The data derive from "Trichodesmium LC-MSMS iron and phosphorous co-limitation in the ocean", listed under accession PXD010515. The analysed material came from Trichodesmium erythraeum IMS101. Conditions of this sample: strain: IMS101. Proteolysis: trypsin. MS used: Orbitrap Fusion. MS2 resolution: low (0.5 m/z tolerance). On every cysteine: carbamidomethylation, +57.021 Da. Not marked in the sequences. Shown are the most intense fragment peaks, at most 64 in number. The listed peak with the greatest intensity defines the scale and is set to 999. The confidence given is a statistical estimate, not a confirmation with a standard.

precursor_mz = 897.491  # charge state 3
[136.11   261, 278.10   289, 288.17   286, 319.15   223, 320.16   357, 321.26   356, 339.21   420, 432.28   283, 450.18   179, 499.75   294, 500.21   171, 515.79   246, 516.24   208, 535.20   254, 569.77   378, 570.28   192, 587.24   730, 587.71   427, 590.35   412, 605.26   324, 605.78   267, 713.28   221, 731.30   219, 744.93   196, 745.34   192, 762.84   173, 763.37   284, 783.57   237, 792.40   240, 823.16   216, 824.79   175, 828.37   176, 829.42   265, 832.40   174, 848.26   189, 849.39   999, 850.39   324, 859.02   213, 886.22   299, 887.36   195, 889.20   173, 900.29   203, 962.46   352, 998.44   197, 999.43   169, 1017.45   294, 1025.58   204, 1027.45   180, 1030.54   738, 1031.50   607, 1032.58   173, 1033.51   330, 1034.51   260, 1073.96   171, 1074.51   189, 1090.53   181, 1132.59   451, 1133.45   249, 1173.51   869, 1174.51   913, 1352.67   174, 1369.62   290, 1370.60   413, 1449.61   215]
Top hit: KPIPNLANATSEDHILM[Oxidation]GNLLLTAK (0.90)
Theoretical neutral mass: 2689.4473 Da
Explained intensity: 13%
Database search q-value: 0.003
Protein match: Histidine triad (HIT) protein (Tery_4764, Q10VK6)
Protein positions: 47-71
Organism: Trichodesmium erythraeum
Assigned peaks:
319.15	y3 +TAK
432.28	y4 +L
829.42	y8
339.21	b3 +KPI
744.93	b14++
1017.45	b19++
1073.96	b20++ +L
783.57	y14-H2O++
1090.53	b11-NH3
792.40	y14++ or b15-H2O++